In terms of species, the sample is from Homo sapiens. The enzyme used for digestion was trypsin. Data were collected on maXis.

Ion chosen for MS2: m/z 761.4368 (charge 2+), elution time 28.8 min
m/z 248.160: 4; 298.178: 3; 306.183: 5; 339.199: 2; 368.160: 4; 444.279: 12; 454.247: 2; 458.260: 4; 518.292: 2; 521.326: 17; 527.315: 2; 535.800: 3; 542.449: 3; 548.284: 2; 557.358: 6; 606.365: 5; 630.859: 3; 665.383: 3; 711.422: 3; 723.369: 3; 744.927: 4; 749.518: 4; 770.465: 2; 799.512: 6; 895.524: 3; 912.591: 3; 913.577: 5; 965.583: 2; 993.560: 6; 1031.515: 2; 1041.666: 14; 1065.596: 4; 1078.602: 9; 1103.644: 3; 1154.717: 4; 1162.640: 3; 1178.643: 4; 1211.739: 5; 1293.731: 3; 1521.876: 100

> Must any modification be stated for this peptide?
No, nothing to report.

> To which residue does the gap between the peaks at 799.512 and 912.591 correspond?
Spacing 113.079 -> leucine or isoleucine (L/I), residue mass 113.084.

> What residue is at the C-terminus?
Lysine, symbol K.

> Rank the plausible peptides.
{"FYGLEINKLPVTK": "near certain, 99%"}

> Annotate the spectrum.
y2 at 248.160, int. PVT at 298.178, b3 at 368.160, y4 at 444.279, y9²⁺ at 521.326, y5 at 557.358, y11²⁺ at 606.365, b6 at 723.369, y7 at 799.512, y8 at 912.591, b9 at 1078.602, y10 at 1154.717, y11 at 1211.739, precursor at 1521.876

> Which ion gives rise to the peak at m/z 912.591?
Peak m/z 912.591 -> y8: the last 8 residues (INKLPVTK), charge 1+.

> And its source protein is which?
Macrophage metalloelastase (MMP12, P39900), residues 40 to 52.